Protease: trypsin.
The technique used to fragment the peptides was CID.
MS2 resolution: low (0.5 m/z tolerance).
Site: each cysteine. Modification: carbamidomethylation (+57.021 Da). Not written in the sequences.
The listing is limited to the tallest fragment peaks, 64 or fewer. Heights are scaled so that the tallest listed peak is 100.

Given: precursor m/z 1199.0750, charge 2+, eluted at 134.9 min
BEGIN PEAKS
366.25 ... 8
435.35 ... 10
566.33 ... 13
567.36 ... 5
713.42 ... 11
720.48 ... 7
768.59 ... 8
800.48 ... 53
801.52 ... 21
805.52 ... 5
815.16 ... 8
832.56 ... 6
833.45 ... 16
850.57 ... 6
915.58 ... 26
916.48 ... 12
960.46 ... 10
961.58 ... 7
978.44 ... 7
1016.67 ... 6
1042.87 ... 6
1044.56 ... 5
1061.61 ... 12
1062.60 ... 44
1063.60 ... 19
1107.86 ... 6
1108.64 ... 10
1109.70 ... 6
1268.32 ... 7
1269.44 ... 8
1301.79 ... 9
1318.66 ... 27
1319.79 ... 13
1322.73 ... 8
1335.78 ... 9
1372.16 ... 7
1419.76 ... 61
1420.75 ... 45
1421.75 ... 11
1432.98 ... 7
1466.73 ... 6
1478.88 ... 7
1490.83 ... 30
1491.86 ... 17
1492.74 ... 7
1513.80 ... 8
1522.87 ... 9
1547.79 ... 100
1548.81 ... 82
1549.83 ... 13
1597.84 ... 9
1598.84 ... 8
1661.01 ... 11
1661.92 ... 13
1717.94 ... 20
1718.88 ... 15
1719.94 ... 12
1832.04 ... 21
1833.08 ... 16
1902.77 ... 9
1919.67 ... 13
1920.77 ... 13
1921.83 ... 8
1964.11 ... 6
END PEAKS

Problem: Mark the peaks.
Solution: y3 +FLR 435.35 | y5 +FM 713.42 | y6 +S 800.48 | y7 +D 915.58 | y8 +F 1062.60 | y11 +QGA 1318.66 | y12 +T 1419.76 | y13 +A 1490.83 | y14 +G 1547.79 | y15 +I 1661.01 | y16 +G 1717.94 | y17 +N 1832.04 | y19++ +LS 1016.67 | b3 +M(ox)AF 366.25 | b8 850.57 | b10 +GA 978.44 | b14 1335.78 | b16 +FD 1597.84 | y8-H2O 1044.56 | b7-NH3 720.48 | b8-H2O 832.56 | b8-NH3 833.45 | b10-H2O 960.46 | b11-H2O 1061.61 | b5 or y4 566.33 | y6 M+1 801.52 | y7 M+1 916.48 | y8 M+1 1063.60 | y11 M+1 1319.79 | y12 M+1 1420.75 | y13 M+1 1491.86 | y14 M+1 1548.81 | b16 M+1 1598.84 | y15 M+1 1661.92 | y16 M+1 1718.88 | y17 M+1 1833.08

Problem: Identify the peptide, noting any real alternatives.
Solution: M(ox)AFLSNGIGATQGAFDSFMFLR (99%)